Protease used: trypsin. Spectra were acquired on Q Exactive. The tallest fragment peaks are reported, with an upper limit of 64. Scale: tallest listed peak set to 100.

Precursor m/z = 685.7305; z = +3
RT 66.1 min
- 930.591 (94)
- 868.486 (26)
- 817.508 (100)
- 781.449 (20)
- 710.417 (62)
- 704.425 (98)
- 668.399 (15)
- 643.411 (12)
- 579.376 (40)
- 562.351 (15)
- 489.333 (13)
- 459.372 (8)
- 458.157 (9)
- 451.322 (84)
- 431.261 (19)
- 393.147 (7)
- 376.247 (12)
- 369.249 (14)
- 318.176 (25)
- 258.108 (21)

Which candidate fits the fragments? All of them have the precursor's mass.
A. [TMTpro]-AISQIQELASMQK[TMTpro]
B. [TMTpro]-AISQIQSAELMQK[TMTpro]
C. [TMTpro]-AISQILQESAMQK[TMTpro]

Which one? C, [TMTpro]-AISQILQESAMQK[TMTpro].

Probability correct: 99%
Annotation: 258.11 int(QE), 376.25 b1, 451.32 y1, 489.33 b2, 562.35 y2-NH3, 579.38 y2, 704.43 b4, 710.42 y3, 781.45 y4, 817.51 b5, 868.49 y5, 930.59 b6